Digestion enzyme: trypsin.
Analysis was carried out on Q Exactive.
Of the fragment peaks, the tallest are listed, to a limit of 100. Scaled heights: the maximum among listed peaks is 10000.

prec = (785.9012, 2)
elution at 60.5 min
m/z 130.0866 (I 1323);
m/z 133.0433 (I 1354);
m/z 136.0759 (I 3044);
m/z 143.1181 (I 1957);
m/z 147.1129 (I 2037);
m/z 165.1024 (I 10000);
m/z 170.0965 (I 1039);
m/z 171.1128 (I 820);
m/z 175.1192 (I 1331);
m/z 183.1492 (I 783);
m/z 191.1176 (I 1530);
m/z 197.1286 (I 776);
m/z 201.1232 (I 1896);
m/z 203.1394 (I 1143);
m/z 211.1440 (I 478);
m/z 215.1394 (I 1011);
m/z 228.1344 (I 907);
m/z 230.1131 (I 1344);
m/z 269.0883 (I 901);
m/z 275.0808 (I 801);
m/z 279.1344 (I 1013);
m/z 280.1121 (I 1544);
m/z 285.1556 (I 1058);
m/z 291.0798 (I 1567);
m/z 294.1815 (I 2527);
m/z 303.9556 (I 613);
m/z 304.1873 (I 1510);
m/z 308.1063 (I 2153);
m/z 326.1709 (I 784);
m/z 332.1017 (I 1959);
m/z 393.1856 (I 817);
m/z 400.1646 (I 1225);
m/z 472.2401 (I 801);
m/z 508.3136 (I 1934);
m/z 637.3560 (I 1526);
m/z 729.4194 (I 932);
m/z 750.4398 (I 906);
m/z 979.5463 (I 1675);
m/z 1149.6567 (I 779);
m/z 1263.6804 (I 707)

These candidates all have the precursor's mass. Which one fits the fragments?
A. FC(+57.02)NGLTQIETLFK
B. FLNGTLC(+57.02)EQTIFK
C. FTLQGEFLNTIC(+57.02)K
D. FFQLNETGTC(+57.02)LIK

A, peptide FC(+57.02)NGLTQIETLFK. Tally of matched b and y ions: 8 for A, 3 for B, 1 for C and 1 for D.

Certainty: secure
Fragment matches: [(130.0866, "y1-NH3+"), (133.0433, "imm C(cam)"), (147.1129, "y1+"), (280.1121, "a2+"), (285.1556, "internal NGL"), (294.1815, "y2+"), (308.1063, "b2+"), (332.1017, "internal C(+57.02)NG"), (472.2401, "internal TQIE"), (508.3136, "y4+"), (637.3560, "y5+"), (750.4398, "y6+"), (979.5463, "y8+"), (1149.6567, "y10+")]